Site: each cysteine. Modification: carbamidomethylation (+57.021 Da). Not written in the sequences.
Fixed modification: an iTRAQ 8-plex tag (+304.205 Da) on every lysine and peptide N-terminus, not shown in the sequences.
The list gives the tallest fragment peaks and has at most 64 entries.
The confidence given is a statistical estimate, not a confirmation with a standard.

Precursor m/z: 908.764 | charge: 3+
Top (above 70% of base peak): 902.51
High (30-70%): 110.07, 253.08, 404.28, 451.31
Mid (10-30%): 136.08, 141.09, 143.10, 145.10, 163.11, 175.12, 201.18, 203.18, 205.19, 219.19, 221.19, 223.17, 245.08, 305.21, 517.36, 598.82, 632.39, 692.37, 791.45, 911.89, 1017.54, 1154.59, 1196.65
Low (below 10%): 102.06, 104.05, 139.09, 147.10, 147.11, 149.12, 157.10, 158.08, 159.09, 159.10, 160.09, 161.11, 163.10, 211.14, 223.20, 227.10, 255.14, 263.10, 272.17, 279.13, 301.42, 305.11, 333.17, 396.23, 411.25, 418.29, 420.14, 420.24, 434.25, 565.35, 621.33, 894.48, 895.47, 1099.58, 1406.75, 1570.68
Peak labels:
y1 175.12
y2 272.17
y5 621.33
y6 692.37
y8 902.51
y9 1017.54
y10 1154.59
b1 404.28
b2 517.36
b3 632.39
b5 894.48
b11 1570.68
b13++ 911.89
y2-NH3 255.14
int(PL) 211.14
int(DE) 245.08
int(N(deam)F) 263.10
imm E 102.06
imm M 104.05
imm H 110.07
Candidate: VIN(deam)FDMDDDEAHDPLATTFPR [99%]
Modified residues: deamidation on N3
Molecular formula: C112[13C]7H178N29[15N]O41S
Calculated mass: 2723.2692 Da
Share of listed intensity explained: 44%
Protein's organism: Penaeus vannamei
Order taken from the database: F4-D5, M6-A11, P14-L15, T17-F19

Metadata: Sample species: Penaeus vannamei. The digestion used trypsin. The instrument used was Q Exactive HF.